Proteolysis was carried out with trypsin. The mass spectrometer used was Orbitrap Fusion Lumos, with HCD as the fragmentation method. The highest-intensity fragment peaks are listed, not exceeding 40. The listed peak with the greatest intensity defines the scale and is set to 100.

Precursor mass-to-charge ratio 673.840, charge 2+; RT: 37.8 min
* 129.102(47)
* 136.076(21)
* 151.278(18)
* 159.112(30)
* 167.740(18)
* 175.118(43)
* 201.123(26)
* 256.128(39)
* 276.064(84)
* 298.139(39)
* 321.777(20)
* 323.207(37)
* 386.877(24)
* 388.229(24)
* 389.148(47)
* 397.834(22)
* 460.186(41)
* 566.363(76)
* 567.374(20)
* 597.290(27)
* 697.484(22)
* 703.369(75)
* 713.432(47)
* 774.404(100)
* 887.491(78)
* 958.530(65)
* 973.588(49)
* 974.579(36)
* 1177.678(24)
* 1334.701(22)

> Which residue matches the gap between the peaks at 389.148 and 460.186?
A gap of 71.038 fits alanine (A), residue mass 71.037.

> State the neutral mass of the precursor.
1345.665 Da, from (m/z − 1.00728) × 2.

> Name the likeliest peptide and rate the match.
DC[Carbamidomethyl]LALAAETQVR
Estimated confidence: 99%

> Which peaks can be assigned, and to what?
y1 (175.118), b2 (276.064), b3 (389.148), b4 (460.186), y6 (703.369), y7 (774.404), y8 (887.491), y9 (958.530)